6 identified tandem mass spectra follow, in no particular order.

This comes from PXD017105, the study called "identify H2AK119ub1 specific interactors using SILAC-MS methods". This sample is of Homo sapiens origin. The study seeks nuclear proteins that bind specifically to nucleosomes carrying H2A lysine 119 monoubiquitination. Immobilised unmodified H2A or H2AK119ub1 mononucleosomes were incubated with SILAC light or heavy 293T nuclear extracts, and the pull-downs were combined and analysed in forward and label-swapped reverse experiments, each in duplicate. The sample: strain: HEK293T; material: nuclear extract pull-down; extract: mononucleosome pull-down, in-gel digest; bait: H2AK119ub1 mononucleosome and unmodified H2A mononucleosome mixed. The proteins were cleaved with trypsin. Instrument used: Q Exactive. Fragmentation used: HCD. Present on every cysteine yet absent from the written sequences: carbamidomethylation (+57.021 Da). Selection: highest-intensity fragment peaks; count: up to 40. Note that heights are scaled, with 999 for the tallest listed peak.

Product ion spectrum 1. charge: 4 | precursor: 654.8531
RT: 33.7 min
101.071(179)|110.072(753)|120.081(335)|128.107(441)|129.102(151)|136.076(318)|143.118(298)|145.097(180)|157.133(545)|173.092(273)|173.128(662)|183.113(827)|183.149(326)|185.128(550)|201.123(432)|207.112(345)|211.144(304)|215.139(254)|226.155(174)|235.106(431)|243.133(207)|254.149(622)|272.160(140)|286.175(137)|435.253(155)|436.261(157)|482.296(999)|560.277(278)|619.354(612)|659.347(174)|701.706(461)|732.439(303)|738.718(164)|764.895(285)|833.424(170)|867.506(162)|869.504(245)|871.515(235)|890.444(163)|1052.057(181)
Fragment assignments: y1 +R(+10) (185.128), y4 +PSL (482.296), y5 +H (619.354), y6 +L (732.439), y7 +H (869.504), y7^2 (435.253), y15^2 (764.895), y16^2 +H (833.424), y17^2 +N (890.444), y20^2 +PII (1052.057), y20^3 (701.706), b2 +VT (201.123), b3 +A (272.160), b2-H2O (183.113), b3-H2O (254.149), a2 (173.128), TA-CO internal (145.097), TA internal (173.092), PI-CO internal (183.149), PI internal (211.144), IE-CO internal (215.139), IE internal (243.133), TAI internal (286.175), imm Q (101.071), imm H (110.072)
Potential peptides:
* VTAIEPIINHGGASASTQHLHPSLR(+10) - 90%
Monoisotopic mass: 2615.3808 Da
Bonds covered: 11 of 24
Measured neutral mass: 2615.383 Da

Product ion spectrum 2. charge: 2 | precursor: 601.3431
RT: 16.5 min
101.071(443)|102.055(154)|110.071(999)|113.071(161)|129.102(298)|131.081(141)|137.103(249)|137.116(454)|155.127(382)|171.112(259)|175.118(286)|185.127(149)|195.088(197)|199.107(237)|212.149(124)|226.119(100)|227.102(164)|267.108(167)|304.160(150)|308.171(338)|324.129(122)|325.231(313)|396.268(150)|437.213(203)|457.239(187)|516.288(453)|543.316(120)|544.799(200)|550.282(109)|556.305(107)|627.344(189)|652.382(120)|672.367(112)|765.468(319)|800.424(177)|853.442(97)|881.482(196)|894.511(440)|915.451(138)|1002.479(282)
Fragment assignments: y1 +K(+8) (155.127), y3 +GL (325.231), y4 +A (396.268), y6 +QQ (652.382), y7 +L (765.468), y8 +E (894.511), y9^2 +H (516.288), y10^2 +G (544.799), b2 +LG (171.112), b3 +H (308.171), b4 +E (437.213), y1-H2O (137.116), GH internal (195.088), HE internal (267.108), GHE internal (324.129), imm Q (101.071), imm E (102.055), imm H (110.071)
Potential peptides:
* LGHELQQAGLK(+8) - 99%
Monoisotopic mass: 1200.6706 Da
Bonds covered: 8 of 10
Measured neutral mass: 1200.672 Da

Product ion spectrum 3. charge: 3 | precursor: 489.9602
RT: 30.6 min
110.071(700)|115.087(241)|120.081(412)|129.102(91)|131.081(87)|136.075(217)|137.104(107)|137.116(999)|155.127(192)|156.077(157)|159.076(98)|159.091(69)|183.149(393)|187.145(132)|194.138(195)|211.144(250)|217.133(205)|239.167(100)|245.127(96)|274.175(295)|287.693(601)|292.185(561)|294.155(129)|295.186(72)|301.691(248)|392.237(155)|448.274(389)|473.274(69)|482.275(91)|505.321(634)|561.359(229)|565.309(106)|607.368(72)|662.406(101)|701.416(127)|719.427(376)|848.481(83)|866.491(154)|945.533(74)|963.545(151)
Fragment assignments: y1 +K(+8) (155.127), y2 +H (292.185), y4 +GV (448.274), y5 +L (561.359), y6 +T (662.406), y7 +G (719.427), y8 +F (866.491), y9 +P (963.545), y9^2 (482.275), b2 +TG (159.076), b3 +K(+8) (295.186), b4 +P (392.237), b5 +L (505.321), b6^2 +P (301.691), y1-H2O (137.116), y2-H2O (274.175), y7-H2O (701.416), y8-H2O (848.481), y9-H2O (945.533), y9-H2O^2 (473.274), a2 (131.081), PL-CO internal (183.149), GK(+8) internal (194.138), PL internal (211.144), PF-CO internal (217.133), PF internal (245.127), GVH internal (294.155), imm H (110.071), imm F (120.081)
Potential peptides:
* TGK(+8)PLPFGTLGVHK(+8) - 99%
Monoisotopic mass: 1466.8580 Da
Bonds covered: 11 of 13
Measured neutral mass: 1466.859 Da

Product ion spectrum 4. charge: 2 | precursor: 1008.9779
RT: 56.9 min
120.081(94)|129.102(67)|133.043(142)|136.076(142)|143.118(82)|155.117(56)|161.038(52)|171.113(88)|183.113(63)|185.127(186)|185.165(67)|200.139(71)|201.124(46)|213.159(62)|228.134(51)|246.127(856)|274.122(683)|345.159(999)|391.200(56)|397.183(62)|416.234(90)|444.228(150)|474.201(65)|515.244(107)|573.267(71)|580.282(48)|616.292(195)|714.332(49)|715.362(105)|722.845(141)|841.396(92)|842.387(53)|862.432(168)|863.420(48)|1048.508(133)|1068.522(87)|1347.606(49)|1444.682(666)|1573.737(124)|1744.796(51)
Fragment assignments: y1 +R(+10) (185.127), y5 (515.244), y6 +T (616.292), y7 +V (715.362), y8 +F (862.432), y9 +W (1048.508), y13 (1444.682), y13^2 (722.845), y14 +E (1573.737), b2 +CI (274.122), b3 +A (345.159), b4 +V (444.228), b5 +E (573.267), y13-NH3^2 (714.332), y16-H2O^2 (863.420), a1 (133.043), a2 (246.127), a4 (416.234), AV-CO internal (143.118), AV internal (171.113), VT-H2O internal (183.113), VT internal (201.124), PGNQ internal (397.183), imm F (120.081)
Potential peptides:
* CIAVEPGNQWFVTGSADR(+10) - 99%
Monoisotopic mass: 2015.9399 Da
Bonds covered: 10 of 17
Measured neutral mass: 2015.941 Da

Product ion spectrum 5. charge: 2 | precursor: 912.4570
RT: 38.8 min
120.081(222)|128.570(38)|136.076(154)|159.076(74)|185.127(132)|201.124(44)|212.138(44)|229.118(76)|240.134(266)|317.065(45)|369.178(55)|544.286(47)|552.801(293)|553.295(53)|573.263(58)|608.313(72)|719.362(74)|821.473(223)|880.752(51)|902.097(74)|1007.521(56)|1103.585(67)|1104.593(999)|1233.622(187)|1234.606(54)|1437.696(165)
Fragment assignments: y1 +R(+10) (185.127), y6 (821.473), y9 +PAD (1104.593), y9^2 (552.801), y10 +E (1233.622), y12^2 +GF (719.362), b2 +GT (159.076), y9-NH3^2 (544.286), y10-H2O^2 (608.313), b3-H2O (240.134), b4-H2O (369.178), b6-H2O (573.263), TV internal (201.124), VE internal (229.118), imm F (120.081)
Potential peptides:
* GTVEGFEPADNK(+8)CLLR(+10) - 90%
Monoisotopic mass: 1822.9003 Da
Bonds covered: 6 of 15
Measured neutral mass: 1822.899 Da

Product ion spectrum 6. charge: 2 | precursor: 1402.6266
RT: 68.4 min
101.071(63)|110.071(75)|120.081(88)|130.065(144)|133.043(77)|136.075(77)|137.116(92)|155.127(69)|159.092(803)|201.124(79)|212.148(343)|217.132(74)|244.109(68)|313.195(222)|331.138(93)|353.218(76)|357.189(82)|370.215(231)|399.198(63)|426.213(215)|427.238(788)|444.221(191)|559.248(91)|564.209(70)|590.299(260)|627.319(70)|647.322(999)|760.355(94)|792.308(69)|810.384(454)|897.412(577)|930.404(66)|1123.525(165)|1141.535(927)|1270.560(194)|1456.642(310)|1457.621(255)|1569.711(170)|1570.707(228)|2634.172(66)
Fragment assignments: y1 +K(+8) (155.127), y2 +G (212.148), y3 +T (313.195), y4 +G (370.215), y5 +G (427.238), y6 +Y (590.299), y7 +G (647.322), y8 +Y (810.384), y9 +S (897.412), y11 +PF (1141.535), y12 +E (1270.560), y14 +GE (1456.642), y15 +L (1569.711), y24 (2634.172), b3 +IGW (357.189), b4 +S (444.221), y1-H2O (137.116), y11-H2O (1123.525), b4-H2O (426.213), SL internal (201.124), GW internal (244.109), GWS internal (331.138), imm Q (101.071), imm F (120.081), imm C(cam) (133.043), imm Y (136.075), imm W (159.092), y15 isotope (1570.707)
Potential peptides:
* IGWSLDSCSTQLGEEPFSYGYGGTGK(+8) - 99%
Monoisotopic mass: 2803.2527 Da
Bonds covered: 16 of 25
Measured neutral mass: 2803.239 Da